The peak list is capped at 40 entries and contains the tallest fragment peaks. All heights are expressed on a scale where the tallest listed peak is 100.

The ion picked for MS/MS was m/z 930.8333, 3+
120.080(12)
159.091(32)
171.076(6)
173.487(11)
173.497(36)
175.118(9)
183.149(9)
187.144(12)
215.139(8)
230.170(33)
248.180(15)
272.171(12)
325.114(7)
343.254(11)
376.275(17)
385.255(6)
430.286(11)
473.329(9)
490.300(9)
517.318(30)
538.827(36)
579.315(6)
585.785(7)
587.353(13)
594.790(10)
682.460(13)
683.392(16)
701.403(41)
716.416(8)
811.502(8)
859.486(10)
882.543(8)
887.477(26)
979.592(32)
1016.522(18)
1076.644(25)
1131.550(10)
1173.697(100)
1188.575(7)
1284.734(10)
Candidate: [TMT6plex]-LSSPSWEDGSTLQPPPAEALLLPR
Posterior probability: 99%
Error: -0.8 ppm
Backbone bonds with an ion: 17 of 23
Neutral mass: 2789.478 Da
Stretches of unproven order: P4-S5, S10-Q13, A19-L21
Annotated peaks:
- 175.118: y1
- 272.171: y2
- 385.255: y3
- 682.460: y6
- 811.502: y7
- 882.543: y8
- 979.592: y9
- 490.300: y9++
- 1076.644: y10
- 538.827: y10++
- 1173.697: y11
- 587.353: y11++
- 343.254: b1
- 430.286: b2
- 517.318: b3
- 701.403: b5
- 887.477: b6
- 1016.522: b7
- 1131.550: b8
- 1188.575: b9
- 1284.734: y12-NH3
- 683.392: b5-H2O
- 859.486: a6
- 187.144: int(TL-CO)
- 215.139: int(TL)
- 579.315: int(PPAEAL)
- 159.091: W immonium
- 230.170: whole tag

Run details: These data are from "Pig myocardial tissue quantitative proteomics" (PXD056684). The sample was obtained from Sus scrofa domesticus. Recorded for this sample: strain: Large White; material: myocardial tissue. Proteolytic enzyme: trypsin. Instrument: Orbitrap Fusion, HCD.